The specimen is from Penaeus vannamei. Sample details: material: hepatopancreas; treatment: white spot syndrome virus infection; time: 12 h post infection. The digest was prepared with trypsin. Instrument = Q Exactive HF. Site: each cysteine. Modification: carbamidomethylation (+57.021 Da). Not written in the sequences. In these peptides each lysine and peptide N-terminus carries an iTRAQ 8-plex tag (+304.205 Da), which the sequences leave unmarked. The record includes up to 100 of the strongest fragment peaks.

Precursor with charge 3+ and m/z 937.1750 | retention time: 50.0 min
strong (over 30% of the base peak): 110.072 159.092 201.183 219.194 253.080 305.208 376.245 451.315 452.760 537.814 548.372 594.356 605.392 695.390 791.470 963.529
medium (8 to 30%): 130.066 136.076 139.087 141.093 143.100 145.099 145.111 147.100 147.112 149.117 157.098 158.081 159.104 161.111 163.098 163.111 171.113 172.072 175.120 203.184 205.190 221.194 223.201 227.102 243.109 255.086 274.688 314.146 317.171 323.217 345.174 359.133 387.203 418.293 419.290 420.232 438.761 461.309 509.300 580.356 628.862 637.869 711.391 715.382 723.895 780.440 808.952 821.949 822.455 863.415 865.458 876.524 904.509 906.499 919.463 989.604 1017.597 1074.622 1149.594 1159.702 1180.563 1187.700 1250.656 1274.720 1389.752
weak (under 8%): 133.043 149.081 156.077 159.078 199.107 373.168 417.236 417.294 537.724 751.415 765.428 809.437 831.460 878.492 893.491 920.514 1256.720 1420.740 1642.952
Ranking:
1. RPSTSALGLSN(+0.98)GLTWGDWGPK | 99%
Mods: deamidation on N11; Molecular formula: C112[13C]14H197N33[15N]2O37; Monoisotopic mass: 2808.5020 Da; Mass error: +0.4 ppm; Share of listed intensity explained: 48%; Bonds covered: 17 of 20; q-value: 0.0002; Protein's organism: Penaeus vannamei; Precursor neutral mass: 2808.503 Da; Order taken from the database: P2-S5
What each peak is:
SA internal: 159.078
imm(W): 159.092
LG internal: 171.113
y2++: 274.688
WGD internal: 359.133
PSTS internal: 373.168
b5++: 417.236
y1+: 451.315
b6++: 452.760
b1+: 461.309
b7++: 509.300
b8++: 537.814
y2+: 548.372
b9++: 594.356
y3+: 605.392
b10-H2O++: 628.862
b10++: 637.869
b11++: 695.390
b12-NH3++: 715.382
b12++: 723.895
b13++: 780.440
y4+: 791.470
b14-H2O++: 821.949
b14-NH3++: 822.455
a6+: 876.524
b6+: 904.509
y5+: 906.499
y6+: 963.529
a7+: 989.604
b7+: 1017.597
b8+: 1074.622
y7+: 1149.594
a9+: 1159.702
b9+: 1187.700
y8+: 1250.656
b10-H2O+: 1256.720
b10+: 1274.720
b11+: 1389.752
y10+: 1420.740